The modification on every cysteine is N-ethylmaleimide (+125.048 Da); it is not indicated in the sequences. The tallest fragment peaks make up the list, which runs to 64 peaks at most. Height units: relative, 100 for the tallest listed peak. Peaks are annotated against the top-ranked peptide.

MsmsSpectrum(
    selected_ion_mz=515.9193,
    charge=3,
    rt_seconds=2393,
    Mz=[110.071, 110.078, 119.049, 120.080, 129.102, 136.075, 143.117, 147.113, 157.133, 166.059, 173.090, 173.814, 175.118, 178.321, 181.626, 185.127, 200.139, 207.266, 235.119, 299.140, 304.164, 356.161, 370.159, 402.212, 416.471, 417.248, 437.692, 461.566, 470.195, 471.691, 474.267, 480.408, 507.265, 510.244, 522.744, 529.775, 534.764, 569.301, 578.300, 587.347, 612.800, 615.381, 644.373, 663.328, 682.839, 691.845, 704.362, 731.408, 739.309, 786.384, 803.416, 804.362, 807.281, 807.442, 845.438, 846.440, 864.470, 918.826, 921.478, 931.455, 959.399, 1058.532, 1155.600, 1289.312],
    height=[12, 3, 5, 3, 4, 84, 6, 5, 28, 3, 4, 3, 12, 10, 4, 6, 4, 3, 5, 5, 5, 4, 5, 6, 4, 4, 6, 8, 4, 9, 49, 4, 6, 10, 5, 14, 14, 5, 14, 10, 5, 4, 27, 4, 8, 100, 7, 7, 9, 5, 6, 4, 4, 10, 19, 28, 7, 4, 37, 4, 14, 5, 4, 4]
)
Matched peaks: 110.07 (imm H); 136.08 (imm Y); 175.12 (y(1)); 235.12 (internal-PH); 304.16 (y(2)); 370.16 (b(8)^2); 417.25 (y(3)); 461.57 (y(14)^3); 470.20 (b(5)-18); 474.27 (y(4)); 510.24 (p-17^3); 529.78 (y(10)^2); 569.30 (y(11)-18^2); 578.30 (y(11)^2); 587.35 (y(5)); 612.80 (y(12)^2); 644.37 (y(6)); 663.33 (y(13)^2); 682.84 (y(14)-18^2); 691.85 (y(14)^2); 739.31 (b(8)); 807.44 (y(7)); 846.44 (y(8)-18); 864.47 (y(8)); 921.48 (y(9)); 959.40 (b(10)); 1058.53 (y(10)); 1155.60 (y(11))
Likeliest peptide: YGTS[Dehydrated]PHGGYGLGLER, favoured, 70%; YGT[Dehydrated]SPHGGYGLGLER, outside chance, 20%
Same sequence; the site is what is uncertain.
Precursor neutral mass: 1544.736 Da

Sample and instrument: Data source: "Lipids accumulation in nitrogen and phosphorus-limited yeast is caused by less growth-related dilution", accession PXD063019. Species in the dataset: Yarrowia lipolytica and Rhodotorula toruloides. Experimental condition: strain: IFO0880; material: cells; method: label-free data-dependent acquisition, Orbitrap Fusion Lumos. Enzymatic digestion was performed using trypsin. Note that fragmentation was by HCD.